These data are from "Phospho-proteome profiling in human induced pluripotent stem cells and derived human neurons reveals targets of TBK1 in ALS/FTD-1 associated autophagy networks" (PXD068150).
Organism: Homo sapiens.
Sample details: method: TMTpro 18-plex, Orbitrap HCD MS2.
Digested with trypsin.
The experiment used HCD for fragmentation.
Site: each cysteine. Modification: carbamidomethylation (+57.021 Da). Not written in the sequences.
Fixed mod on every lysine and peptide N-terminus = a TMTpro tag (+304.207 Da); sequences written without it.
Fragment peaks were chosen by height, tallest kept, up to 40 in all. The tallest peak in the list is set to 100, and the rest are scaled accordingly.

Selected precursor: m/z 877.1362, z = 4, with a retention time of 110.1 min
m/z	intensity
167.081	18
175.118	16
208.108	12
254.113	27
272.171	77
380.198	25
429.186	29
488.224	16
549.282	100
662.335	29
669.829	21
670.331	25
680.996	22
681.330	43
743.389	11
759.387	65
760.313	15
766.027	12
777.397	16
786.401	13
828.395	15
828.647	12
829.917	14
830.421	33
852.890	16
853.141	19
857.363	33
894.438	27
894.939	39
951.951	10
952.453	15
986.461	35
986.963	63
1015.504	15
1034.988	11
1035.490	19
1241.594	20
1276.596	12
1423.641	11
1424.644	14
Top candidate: EDPQARPLEGSSSEDS[+79.9663]PPEGQAPPSHS[+79.9663]PR (80%); alternatively EDPQARPLEGSSSEDS[+79.9663]PPEGQAPPS[+79.9663]HSPR (10%)
The site of the modification is ambiguous.
Organism: Homo sapiens
Matched peaks, taking the likeliest candidate: [(175.118, "y1"), (272.171, "y2"), (760.313, "y6"), (857.363, "y7"), (429.186, "y7^2"), (549.282, "b2"), (786.401, "b12^2"), (829.917, "b13^2"), (894.438, "b14^2"), (951.951, "b15^2"), (662.335, "y6-H3PO4"), (759.387, "y7-H3PO4"), (380.198, "y7-H3PO4^2"), (830.421, "y8-H3PO4"), (1015.504, "y10-H3PO4"), (1241.594, "y12-H3PO4"), (669.829, "y13-H3PO4^2"), (777.397, "b12-H2O^2"), (986.461, "b16-H3PO4^2"), (1034.988, "b17-H3PO4^2"), (670.331, "y13-H3PO4^2 13C"), (894.939, "b14^2 13C"), (952.453, "b15^2 13C"), (986.963, "b16-H3PO4^2 13C"), (1035.490, "b17-H3PO4^2 13C")]